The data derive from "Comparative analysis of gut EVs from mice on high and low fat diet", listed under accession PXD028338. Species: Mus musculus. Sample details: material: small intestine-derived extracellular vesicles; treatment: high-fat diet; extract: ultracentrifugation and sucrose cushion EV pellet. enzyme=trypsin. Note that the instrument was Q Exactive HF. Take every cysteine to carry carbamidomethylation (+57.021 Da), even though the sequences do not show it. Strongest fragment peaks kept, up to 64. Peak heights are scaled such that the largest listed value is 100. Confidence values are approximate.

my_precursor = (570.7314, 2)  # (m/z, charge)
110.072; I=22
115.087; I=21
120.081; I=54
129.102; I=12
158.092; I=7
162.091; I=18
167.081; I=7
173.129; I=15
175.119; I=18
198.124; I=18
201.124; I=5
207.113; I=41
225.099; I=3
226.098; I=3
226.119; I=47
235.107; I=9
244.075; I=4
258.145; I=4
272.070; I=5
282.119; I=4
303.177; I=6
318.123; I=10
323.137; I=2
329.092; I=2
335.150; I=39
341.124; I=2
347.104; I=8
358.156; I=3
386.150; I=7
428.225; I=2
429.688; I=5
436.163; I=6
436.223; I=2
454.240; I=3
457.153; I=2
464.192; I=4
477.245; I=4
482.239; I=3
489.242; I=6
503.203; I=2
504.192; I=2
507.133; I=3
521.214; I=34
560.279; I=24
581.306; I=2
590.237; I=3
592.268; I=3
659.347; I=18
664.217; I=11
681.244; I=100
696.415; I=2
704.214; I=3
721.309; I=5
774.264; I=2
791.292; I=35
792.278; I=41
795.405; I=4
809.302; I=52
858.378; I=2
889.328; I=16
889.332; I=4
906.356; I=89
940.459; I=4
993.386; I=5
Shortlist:
1) FSPQCGECR | confident, 99%
Mods: only the fixed ones; Chemical formula: C45H69N15O16S2; Theoretical neutral mass: 1139.4488 Da; Error: -0.5 ppm; Matched intensity: 73%; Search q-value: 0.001; Protein: Alcohol dehydrogenase 1 (Adh1, P00329); Organism: Mus musculus; Residues whose order the peaks leave open: none
Matched peaks: {"120.081": "imm. F", "158.092": "y1-NH3", "175.119": "y1", "198.124": "PQ-CO internal", "207.113": "a2", "226.119": "PQ internal", "235.107": "b2", "318.123": "y2-NH3", "329.092": "CGE-H2O internal", "335.150": "y2", "341.124": "y5++", "347.104": "CGE internal", "386.150": "PQC internal", "464.192": "y3", "503.203": "y4-H2O", "504.192": "y4-NH3", "507.133": "CGEC internal", "521.214": "y4", "664.217": "y5-NH3", "681.244": "y5", "791.292": "y6-H2O", "792.278": "y6-NH3", "809.302": "y6", "889.328": "y7-NH3", "906.356": "y7", "993.386": "y8"}